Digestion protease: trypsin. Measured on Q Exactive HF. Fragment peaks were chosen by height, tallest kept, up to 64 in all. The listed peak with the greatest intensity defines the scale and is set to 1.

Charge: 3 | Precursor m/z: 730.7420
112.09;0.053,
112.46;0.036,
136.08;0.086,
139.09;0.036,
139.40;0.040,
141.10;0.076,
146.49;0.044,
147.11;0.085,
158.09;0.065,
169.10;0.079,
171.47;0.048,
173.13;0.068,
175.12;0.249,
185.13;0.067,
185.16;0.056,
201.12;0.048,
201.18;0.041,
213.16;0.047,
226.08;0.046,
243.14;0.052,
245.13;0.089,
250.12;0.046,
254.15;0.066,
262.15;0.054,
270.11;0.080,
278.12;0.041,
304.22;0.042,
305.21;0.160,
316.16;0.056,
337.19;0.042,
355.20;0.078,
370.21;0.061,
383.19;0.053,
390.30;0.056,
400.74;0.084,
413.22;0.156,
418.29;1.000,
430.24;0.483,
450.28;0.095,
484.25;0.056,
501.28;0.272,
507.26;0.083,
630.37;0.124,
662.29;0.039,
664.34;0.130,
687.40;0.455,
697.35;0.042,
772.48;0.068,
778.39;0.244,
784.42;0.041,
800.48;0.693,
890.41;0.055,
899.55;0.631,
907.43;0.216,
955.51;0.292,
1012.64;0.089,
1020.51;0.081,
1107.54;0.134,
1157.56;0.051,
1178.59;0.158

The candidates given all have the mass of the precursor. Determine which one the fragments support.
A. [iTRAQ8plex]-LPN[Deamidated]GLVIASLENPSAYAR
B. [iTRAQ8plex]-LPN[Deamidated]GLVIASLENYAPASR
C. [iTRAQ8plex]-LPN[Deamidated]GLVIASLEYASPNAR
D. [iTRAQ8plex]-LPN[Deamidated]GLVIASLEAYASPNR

Candidate B: [iTRAQ8plex]-LPN[Deamidated]GLVIASLENYAPASR. b and y ions matched in the spectrum: 13 for A, 16 for B, 12 for C and 12 for D.

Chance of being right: 0.98
Annotated peaks: 112.09 imm(R-NH3); 136.08 imm(Y); 141.10 int AP-CO; 158.09 y1-NH3; 169.10 int AP; 173.13 int SL-CO; 175.12 y1; 185.13 int IA; 185.16 int LV-CO; 201.12 int SL; 213.16 int LV; 243.14 int LE; 245.13 y2-NH3; 250.12 int NY-CO; 262.15 y2; 270.11 int PN[Deamidated]G; 278.12 int NY; 305.21 intact tag; 316.16 y3-NH3; 383.19 int PN[Deamidated]GL; 390.30 a1; 413.22 y4-NH3; 418.29 b1; 430.24 y4; 484.25 y5-NH3; 501.28 y5; 630.37 b3; 664.34 y6; 687.40 b4; 778.39 y7; 800.48 b5; 890.41 y8-NH3; 899.55 b6; 907.43 y8; 1012.64 b7; 1020.51 y9; 1107.54 y10; 1178.59 y11